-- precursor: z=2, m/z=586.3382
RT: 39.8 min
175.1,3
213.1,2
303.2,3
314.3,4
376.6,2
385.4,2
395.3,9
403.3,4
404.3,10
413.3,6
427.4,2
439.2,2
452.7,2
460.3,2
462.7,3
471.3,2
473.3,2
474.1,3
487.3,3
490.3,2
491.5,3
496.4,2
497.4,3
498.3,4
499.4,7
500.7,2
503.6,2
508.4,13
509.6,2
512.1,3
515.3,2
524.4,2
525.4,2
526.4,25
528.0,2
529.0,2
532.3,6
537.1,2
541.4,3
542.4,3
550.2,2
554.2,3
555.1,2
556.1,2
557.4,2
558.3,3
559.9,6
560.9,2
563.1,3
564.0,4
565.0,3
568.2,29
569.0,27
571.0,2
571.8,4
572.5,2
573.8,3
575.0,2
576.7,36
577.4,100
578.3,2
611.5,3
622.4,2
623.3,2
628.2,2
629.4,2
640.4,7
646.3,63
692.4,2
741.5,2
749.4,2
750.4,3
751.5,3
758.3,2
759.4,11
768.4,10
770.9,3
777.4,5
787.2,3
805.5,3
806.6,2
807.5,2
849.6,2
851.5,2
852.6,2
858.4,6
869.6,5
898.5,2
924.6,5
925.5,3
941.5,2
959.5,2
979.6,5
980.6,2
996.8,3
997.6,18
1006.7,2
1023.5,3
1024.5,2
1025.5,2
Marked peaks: none made
Best candidate: no confident match
Measured neutral mass: 1170.662 Da

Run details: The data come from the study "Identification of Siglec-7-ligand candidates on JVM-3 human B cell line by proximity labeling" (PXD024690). Sample origin: Homo sapiens. Conditions of this sample: strain: JVM-3; material: cells; treatment: Siglec-7(R124A)-Fc binding-deficient control bait; extract: streptavidin pull-down of proximity-biotinylated proteins. Enzyme used for proteolysis: trypsin. The spectra come from LTQ Orbitrap Elite, and fragmentation was by CID. Low-resolution MS/MS; allow 0.5 m/z on fragment masses.